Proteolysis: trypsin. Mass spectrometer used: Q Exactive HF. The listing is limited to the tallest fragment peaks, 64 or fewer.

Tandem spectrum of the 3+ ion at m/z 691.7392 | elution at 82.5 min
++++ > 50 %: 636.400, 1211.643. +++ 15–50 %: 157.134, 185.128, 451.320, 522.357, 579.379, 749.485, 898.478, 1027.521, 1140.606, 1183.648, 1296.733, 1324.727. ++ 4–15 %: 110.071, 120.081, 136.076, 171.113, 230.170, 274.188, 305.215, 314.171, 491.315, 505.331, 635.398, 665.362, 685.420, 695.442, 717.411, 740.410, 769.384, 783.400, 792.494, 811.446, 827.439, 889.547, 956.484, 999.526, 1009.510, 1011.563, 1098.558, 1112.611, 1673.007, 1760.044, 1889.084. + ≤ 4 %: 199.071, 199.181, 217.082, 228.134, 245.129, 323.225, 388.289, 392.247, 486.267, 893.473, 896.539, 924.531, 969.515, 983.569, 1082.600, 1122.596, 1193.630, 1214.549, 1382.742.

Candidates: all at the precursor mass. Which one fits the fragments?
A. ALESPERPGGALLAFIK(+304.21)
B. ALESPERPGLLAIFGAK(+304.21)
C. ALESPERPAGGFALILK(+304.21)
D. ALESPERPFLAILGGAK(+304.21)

Choice D, ALESPERPFLAILGGAK(+304.21). Per candidate, the matched b and y ions number 7 for A, 9 for B, 7 for C and 15 for D.

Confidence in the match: 0.99
Fragment assignments: 120.081 imm. F | 157.134 a2 | 171.113 internal LG | 185.128 b2 | 199.071 internal ES-H2O | 217.082 internal ES | 228.134 internal LGG | 245.129 internal PF | 305.215 whole tag | 314.171 b3 | 451.320 y1 | 505.331 y2-NH3 | 522.357 y2 | 579.379 y3 | 636.400 y4 | 740.410 internal PERPFL | 749.485 y5 | 783.400 b7 | 999.526 a9 | 1009.510 b9-H2O | 1027.521 b9 | 1112.611 a10 | 1122.596 b10-H2O | 1140.606 b10 | 1183.648 a11 | 1193.630 b11-H2O | 1211.643 b11 | 1296.733 a12 | 1324.727 b12 | 1673.007 y13 | 1760.044 y14 | 1889.084 y15